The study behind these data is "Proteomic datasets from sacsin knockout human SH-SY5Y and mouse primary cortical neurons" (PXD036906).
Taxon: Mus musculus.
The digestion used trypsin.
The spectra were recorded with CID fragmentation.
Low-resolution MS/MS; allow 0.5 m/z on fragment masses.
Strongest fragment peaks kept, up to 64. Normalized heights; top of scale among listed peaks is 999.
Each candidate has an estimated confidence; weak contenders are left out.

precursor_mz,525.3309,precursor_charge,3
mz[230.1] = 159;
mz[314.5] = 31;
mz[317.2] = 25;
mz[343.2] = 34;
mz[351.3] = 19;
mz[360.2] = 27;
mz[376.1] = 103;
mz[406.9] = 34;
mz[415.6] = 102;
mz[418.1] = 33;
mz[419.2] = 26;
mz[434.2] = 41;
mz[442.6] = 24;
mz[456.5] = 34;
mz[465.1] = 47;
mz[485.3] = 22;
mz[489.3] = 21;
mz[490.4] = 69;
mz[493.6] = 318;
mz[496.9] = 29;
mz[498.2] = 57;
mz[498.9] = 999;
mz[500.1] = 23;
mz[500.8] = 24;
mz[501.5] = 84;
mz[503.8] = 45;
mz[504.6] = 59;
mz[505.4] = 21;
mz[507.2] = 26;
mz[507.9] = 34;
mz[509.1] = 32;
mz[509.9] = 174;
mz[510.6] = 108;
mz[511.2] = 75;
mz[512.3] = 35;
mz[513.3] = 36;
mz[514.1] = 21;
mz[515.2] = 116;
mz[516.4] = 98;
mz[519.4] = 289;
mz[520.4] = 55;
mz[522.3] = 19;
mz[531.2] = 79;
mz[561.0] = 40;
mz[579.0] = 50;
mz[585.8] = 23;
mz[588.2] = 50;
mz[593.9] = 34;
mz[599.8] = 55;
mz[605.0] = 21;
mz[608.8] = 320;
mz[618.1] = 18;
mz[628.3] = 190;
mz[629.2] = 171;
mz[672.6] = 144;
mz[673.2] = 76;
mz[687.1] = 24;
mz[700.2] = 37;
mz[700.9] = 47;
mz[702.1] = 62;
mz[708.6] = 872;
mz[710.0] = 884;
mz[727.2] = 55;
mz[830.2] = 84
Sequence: [TMT6plex]-STIGNQVIRK[TMT6plex]
Assignment confidence: secure
PTMs: a TMT 6/10/11-plex tag on the N-terminus and a TMT 6/10/11-plex tag on K10
Chemical formula: C63[13C]8H126N18[15N]2O19
Mass error: -0.5 ppm
Cleavages seen: 6 of 9
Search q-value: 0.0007
Protein match: Dynamin-3 (Dnm3, Q8BZ98)
Species: Mus musculus
Neutral mass: 1572.971 Da
Residues whose order the peaks leave open: S1-T2, V7-R9
Fragment matches:
376.1	y1
415.6	b6(2+)
418.1	b2
493.6	y6(2+)
515.2	y2-NH3
519.4	precursor-H2O(3+)
531.2	b3
588.2	b4
628.3	y3-NH3
702.1	b5
830.2	b6